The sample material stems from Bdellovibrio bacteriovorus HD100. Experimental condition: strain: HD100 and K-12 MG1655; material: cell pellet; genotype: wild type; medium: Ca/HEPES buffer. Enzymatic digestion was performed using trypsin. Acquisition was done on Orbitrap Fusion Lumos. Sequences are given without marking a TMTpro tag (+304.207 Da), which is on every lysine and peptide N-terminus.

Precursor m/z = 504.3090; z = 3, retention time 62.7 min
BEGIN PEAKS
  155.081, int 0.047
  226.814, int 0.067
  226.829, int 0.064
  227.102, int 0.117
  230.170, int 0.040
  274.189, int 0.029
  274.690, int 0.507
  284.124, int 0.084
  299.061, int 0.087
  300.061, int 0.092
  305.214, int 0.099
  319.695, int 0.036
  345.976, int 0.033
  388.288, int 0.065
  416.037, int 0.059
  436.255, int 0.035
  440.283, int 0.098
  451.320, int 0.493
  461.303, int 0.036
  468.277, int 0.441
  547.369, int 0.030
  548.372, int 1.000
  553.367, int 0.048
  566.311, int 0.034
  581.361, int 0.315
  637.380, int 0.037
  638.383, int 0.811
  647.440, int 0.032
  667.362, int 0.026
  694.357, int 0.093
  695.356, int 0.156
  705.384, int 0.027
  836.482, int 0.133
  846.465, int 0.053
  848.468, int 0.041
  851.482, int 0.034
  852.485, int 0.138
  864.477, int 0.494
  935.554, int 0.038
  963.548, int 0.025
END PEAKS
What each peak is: {"y1": 451.320, "y2": 548.372, "y2++": 274.690, "y3": 647.440, "b1": 468.277, "b2": 581.361, "b3": 638.383, "b5": 864.477, "b6": 963.548, "b5-H2O": 846.465, "a1": 440.283, "a2": 553.367, "a5": 836.482, "a6": 935.554, "GP internal": 155.081, "PE internal": 227.102, "GPE internal": 284.124, "whole tag": 305.214}
Match: YIGPEVPK (confidence 0.95)
Modifications: only the fixed ones
Molecular formula: C59[13C]14H117N11[15N]4O18
Theoretical neutral mass: 1509.9052 Da
Precursor error: -0.0 ppm
Matched intensity: 79%
Observed mass: 1509.905 Da
Order taken from the database: P4-E5